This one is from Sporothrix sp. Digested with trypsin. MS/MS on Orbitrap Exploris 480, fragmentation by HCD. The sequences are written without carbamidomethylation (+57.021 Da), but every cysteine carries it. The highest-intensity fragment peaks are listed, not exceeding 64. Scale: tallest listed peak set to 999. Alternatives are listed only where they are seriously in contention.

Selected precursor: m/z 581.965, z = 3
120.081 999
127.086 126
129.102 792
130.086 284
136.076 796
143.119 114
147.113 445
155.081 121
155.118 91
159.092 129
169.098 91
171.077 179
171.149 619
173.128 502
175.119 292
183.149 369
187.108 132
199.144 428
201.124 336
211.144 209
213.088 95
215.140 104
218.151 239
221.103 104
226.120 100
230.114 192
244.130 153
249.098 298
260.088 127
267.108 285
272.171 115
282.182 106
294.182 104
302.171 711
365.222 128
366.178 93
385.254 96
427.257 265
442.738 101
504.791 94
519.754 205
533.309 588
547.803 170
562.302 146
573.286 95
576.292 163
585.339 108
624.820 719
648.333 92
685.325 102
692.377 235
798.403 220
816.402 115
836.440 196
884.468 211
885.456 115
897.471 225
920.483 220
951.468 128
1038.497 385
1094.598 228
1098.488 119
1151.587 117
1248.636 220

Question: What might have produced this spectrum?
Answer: LSGDYNPLHVDPAFAK (99%)

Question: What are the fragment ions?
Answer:
| m/z | ion |
|---|---|
| 120.081 | Imm-F |
| 129.102 | y1-H2O |
| 130.086 | y1-NH3 |
| 136.076 | Imm-Y |
| 147.113 | y1 |
| 173.128 | a2 |
| 201.124 | b2 |
| 218.151 | y2 |
| 260.088 | internal-SGD |
| 365.222 | y3 |
| 442.738 | y8 2+ |
| 533.309 | y5 |
| 547.803 | y10 2+ |
| 562.302 | internal-PLHVD |
| 576.292 | precursor-NH3 3+ |
| 648.333 | y6 |
| 884.468 | y8 |
| 1094.598 | y10 |